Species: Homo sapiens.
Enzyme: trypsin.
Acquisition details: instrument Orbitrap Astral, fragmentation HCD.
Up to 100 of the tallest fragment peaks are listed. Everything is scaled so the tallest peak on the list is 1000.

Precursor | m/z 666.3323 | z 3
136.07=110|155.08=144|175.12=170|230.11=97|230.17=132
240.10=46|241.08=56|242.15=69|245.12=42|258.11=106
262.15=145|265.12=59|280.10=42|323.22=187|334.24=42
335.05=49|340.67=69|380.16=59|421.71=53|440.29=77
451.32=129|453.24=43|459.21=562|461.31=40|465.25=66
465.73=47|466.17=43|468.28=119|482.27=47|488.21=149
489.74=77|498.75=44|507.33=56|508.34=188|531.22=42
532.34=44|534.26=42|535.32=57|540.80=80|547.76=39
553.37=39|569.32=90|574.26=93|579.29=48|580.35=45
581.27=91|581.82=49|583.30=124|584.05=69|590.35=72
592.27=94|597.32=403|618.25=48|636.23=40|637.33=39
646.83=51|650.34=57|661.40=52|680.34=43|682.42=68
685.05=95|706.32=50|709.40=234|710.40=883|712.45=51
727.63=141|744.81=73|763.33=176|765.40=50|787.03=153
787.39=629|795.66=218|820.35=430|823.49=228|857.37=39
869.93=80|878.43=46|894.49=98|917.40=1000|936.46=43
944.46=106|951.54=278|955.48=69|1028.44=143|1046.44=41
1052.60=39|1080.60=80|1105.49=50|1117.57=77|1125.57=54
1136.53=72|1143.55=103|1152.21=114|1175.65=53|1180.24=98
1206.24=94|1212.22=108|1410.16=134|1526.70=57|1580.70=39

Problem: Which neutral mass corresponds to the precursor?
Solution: 1995.975 Da. Working: subtract the proton mass 1.00728 from the m/z, then multiply by 3.

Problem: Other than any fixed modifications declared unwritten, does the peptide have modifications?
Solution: Yes. The peptide carries the following: a TMTpro tag on the N-terminus.

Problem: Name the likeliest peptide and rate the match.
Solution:
- (+304.21)-YELLQEPGGGGSGGESR, probability 0.99

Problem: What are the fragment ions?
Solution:
917.40 → y11+
710.40 → b3+
459.21 → y11++
820.35 → y10+
597.32 → b2+
951.54 → b5+
823.49 → b4+
763.33 → y9+
175.12 → y1+
488.21 → y5-NH3+
262.15 → y2+
155.08 → int(PG)
1028.44 → y12-H2O+
468.28 → b1+
136.07 → Imm-Y
258.11 → int(QE)
230.11 → int(QE-CO)
592.27 → y6+
574.26 → y6-H2O+
569.32 → a2+
1080.60 → b6+
242.15 → int(LQ)
682.42 → a3+
240.10 → int(QE-H2O)
245.12 → y2-NH3+
1046.44 → y12+
1052.60 → a6+

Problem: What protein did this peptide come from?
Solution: Protocadherin-7 (PCDH7, O60245), residues 180 to 196.

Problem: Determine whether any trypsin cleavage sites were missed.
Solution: None present.